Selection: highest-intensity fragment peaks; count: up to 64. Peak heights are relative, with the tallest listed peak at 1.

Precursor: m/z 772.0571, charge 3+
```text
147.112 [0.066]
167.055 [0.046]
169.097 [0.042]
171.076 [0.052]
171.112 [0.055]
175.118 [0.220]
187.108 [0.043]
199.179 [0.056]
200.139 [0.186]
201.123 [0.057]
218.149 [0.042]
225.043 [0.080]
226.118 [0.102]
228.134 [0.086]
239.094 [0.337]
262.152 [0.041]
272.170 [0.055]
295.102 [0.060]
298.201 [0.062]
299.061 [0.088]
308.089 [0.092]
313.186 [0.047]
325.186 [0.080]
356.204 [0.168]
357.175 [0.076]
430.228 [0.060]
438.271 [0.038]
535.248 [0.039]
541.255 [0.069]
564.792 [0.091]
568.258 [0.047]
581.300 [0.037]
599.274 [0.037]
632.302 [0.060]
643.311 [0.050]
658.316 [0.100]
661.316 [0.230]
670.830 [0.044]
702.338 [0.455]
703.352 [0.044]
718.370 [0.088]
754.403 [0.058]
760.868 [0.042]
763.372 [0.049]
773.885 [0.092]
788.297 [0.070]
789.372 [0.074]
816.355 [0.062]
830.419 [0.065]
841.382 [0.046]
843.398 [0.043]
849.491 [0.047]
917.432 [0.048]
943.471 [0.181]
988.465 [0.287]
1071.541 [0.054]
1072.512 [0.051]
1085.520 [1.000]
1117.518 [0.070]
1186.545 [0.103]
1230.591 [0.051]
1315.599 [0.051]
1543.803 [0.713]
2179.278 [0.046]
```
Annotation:
- y10, 1085.520
- y9, 988.465
- y6, 661.316
- y2-18, 200.139
- int. PQV, 325.186
- int. STAP, 357.175
- y7, 789.372
- y1, 147.112
- b5, 430.228
- b8, 754.403
- y2-17, 201.123
- b2, 171.112
- y8, 917.432
- y2, 218.149
- int. PQVL, 438.271
Top hit: LGSTAPQVLSTSSPAQQAENEAK
Posterior probability: 0.99
Mods: none | Intensity explained: 34% | Bond coverage: 10 of 22 | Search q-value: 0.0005 | Protein match: NSFL1 cofactor p47 (NSFL1C, Q9UNZ2) | Neutral mass: 2313.149 Da | Order not fixed by the main ion series: L1-G2, S3-A5, P6-V8, L9-S13, A18-E21

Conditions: Species: Homo sapiens. Sample details: material: kidney glomeruli (laser-microdissected, FFPE biopsy); clinical group: minimal change disease. The digest was prepared with trypsin. The mass spectrometer was Q Exactive.